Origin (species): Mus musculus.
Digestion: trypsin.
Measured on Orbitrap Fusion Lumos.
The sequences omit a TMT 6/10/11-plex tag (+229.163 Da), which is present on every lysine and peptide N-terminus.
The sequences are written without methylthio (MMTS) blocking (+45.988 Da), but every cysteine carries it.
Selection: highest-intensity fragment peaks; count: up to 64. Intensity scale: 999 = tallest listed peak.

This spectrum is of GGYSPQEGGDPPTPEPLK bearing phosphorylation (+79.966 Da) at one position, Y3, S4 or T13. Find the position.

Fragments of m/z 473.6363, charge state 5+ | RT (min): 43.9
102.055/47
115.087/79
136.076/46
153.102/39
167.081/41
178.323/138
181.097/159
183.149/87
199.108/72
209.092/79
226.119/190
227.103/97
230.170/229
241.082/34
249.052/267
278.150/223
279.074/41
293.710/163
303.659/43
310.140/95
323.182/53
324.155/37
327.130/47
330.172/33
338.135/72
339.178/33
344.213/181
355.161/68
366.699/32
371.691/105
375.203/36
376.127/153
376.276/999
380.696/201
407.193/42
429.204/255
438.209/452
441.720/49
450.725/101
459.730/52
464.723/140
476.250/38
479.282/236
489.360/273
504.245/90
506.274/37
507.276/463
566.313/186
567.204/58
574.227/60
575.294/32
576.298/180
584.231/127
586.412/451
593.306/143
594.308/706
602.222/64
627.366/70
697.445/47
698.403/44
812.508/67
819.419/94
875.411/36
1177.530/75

Fits T13, not S4: b4 at 594.308, b6 at 819.419 and b10 at 1177.530. The assignment to T13 agrees with b3 at 507.276, b4 at 594.308 and b6 at 819.419, while the assignment to Y3 does not. The site turns out to be T13: GGYSPQEGGDPPT[Phospho]PEPLK.

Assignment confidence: 0.99
Identified fragments: Imm-E (102.06); Imm-Y (136.08); int(PE-28) (199.11); int(PE-18) (209.09); int(PQ) (226.12); int(PE) (227.10); tag ion (230.17); int(PT[Phospho]) (279.07); y3^2+ (293.71); int(DPP) (310.14); int(PEP) (324.16); int(GGDP) (327.13); b2 (344.21); int(PQE) (355.16); int(PPT[Phospho]) (376.13); y1 (376.28); a3 (479.28); y2 (489.36); b3 (507.28); a4 (566.31); b4-18 (576.30); int(PQEGGD) (584.23); y3 (586.41); b4 (594.31); int(PPT[Phospho]PE) (602.22); y4-18 (697.45); y5 (812.51); b6 (819.42); b10 (1177.53)